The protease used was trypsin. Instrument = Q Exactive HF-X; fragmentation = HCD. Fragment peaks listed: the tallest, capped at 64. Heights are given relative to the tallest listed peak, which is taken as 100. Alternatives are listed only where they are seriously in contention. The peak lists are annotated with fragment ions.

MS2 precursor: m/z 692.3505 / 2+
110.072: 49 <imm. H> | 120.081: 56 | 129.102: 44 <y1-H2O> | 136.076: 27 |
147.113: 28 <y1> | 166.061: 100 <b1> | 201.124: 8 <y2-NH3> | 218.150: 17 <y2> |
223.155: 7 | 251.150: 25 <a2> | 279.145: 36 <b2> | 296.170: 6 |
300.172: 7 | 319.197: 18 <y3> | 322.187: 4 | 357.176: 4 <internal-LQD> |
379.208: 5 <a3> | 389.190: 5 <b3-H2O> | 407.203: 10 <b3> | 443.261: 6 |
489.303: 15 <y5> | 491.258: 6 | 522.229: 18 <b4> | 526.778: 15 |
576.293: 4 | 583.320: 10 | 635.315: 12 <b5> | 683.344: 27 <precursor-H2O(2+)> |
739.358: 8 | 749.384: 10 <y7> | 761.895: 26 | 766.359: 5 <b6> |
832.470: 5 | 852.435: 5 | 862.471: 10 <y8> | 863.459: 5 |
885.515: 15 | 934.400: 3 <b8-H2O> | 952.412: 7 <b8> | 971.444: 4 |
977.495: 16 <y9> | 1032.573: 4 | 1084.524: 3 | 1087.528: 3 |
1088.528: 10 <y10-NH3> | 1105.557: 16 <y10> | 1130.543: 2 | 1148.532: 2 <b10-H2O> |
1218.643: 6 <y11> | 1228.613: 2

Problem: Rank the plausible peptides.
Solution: [Formyl]-HLQDLMEGLTAK (confidence 85%)